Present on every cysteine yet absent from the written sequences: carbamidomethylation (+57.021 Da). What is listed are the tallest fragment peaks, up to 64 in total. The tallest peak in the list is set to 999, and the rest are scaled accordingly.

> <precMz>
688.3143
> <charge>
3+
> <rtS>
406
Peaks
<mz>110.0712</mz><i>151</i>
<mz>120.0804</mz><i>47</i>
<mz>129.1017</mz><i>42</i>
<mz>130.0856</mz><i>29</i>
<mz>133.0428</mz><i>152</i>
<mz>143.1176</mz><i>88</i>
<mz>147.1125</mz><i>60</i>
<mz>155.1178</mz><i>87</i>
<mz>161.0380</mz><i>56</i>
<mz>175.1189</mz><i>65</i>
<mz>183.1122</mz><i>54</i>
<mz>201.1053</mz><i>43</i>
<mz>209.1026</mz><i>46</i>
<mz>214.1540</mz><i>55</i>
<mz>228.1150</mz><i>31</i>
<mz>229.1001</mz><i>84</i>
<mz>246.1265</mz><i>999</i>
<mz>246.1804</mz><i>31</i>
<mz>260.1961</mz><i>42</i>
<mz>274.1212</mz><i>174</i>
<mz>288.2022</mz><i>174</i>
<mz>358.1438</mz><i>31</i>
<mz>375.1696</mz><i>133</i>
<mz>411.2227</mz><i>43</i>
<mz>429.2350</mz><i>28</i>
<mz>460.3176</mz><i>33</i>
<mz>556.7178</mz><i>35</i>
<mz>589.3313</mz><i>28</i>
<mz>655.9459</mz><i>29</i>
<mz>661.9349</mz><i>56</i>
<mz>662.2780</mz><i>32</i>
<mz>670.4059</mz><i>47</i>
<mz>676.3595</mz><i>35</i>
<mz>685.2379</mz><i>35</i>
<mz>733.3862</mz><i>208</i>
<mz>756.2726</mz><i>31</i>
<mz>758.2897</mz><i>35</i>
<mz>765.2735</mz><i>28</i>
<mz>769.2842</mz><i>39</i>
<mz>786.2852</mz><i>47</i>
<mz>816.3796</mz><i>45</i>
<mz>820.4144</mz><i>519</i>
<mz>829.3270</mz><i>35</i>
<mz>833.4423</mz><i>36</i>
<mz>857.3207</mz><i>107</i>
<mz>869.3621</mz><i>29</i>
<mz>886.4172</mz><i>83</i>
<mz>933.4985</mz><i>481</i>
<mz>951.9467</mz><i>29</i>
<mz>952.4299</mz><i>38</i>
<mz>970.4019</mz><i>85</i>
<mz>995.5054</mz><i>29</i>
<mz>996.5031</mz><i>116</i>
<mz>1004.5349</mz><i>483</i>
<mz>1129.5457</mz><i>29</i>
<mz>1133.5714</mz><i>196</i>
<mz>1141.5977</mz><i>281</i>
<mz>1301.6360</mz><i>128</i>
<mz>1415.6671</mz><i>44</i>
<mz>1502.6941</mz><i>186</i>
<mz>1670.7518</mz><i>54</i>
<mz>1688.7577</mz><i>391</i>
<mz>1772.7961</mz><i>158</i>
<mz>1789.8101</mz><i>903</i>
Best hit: CLTGESNCHALSGSTAELR
Match confidence: 0.99
Molecular formula: C81H135N27O32S2; Mass error: +0.1 ppm; Bonds covered: 16 of 18; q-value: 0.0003; Observed mass: 2061.921 Da; Order taken from the database: T15-E17
Peak assignments: 110.0712 Imm-H | 133.0428 a1 | 175.1189 y1 | 209.1026 int HA | 246.1265 a2 | 274.1212 b2 | 288.2022 y2 | 375.1696 b3 | 556.7178 b10-H2O^2 | 589.3313 y5 | 676.3595 y6 | 733.3862 y7 | 816.3796 y15^2 | 820.4144 y8 | 933.4985 y9 | 951.9467 y18^2 | 1004.5349 y10 | 1141.5977 y11 | 1301.6360 y12 | 1415.6671 y13 | 1502.6941 y14 | 1670.7518 y16-H2O | 1688.7577 y16 | 1772.7961 y17-NH3 | 1789.8101 y17

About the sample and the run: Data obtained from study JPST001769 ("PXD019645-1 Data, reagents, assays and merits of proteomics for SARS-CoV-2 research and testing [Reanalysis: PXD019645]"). Proteins were proteolysed with trypsin. The instrument was Orbitrap Fusion Lumos.